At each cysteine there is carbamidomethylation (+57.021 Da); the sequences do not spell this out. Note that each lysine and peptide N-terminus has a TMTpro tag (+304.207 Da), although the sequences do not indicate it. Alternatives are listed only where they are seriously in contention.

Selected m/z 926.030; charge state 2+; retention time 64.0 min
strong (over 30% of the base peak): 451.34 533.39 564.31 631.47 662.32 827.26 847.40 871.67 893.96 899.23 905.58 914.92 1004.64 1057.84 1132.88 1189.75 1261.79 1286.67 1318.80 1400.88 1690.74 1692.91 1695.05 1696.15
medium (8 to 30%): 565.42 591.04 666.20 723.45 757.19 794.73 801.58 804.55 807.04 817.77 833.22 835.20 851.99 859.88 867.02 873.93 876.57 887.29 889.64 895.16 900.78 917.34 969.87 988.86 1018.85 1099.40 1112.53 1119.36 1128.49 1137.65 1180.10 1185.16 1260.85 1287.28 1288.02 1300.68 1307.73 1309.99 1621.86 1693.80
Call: LDQ[Deamidated]GGAPLAGTNK [99%]
Modifications: deamidation on Q3
Chemical formula: C68[13C]14H137N17[15N]4O26
Calculated mass: 1850.0395 Da
Backbone bonds with an ion: 8 of 12
Precursor neutral mass: 1850.045 Da
Fragment ions:
451.34 y(1) +K
723.45 y(4) +GTN
794.73 y(5) +A
1004.64 y(7) +PL
1132.88 y(9) +GA
1189.75 y(10) +G
1318.80 y(11) +Q[Deamidated]
533.39 b(2) +LD
662.32 b(3) +Q[Deamidated]
847.40 b(6) +GGA
1057.84 b(8) +PL
1128.49 b(9) +A
1286.67 b(11) +GT
1400.88 b(12) +N
889.64 y(6)-18
1300.68 y(11)-18
917.34 p-18^2+

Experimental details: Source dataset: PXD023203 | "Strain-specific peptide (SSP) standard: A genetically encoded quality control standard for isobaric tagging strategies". organism=Mus musculus. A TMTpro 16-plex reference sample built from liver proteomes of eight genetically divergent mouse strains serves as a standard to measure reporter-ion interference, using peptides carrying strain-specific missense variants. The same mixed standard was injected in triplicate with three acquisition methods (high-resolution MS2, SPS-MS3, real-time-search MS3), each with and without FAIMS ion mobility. Conditions of this sample: material: liver; mixed channels: liver from 8 mouse strains (129S1/SvImJ, A/J, C57BL/6J, CAST/EiJ, NOD/ShiLtJ, NZO/HlLtJ, PWK/PhJ, WSB/EiJ). Digestion was done with trypsin. Acquisition: CID on Orbitrap Eclipse. MS2 resolution: low (0.5 m/z tolerance).